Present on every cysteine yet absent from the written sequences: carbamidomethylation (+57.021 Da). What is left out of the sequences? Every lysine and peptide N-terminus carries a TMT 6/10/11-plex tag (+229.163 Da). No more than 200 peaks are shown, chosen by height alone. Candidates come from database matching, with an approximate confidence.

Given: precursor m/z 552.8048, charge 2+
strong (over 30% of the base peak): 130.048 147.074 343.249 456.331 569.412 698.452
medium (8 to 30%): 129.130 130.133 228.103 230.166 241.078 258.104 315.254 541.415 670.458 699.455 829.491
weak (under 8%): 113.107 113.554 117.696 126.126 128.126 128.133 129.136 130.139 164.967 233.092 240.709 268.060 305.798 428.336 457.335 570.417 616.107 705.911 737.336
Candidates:
1. LLIEMEQ (secure)
Modifications: only the fixed ones; Precursor error: -13.5 ppm; Cleavages seen: 6 of 6; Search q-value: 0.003
Peak annotations:
mz,ion
698.452,b4
456.331,b2
569.412,b3
147.074,y1
343.249,b1
230.166,intact tag
670.458,a4
699.455,b4 M+1
258.104,y2-H2O
315.254,a1
129.130,reporter ion
130.133,reporter ion
829.491,b5
541.415,a3
457.335,b2 M+1
129.136,reporter ion
428.336,a2
126.126,reporter ion
130.139,reporter ion
128.126,reporter ion
570.417,b3 M+1
128.133,reporter ion

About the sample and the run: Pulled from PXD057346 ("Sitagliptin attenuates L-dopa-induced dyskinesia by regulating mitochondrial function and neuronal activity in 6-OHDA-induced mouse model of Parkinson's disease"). The specimen is from Mus musculus. Sample details: run type: fraction series; material: striatum; mixed conditions: vehicle + L-dopa and sitagliptin + L-dopa; fraction: fraction 05. For digestion, trypsin was used. Mass spectrometer: Orbitrap Exploris 240. Fragmentation method: HCD.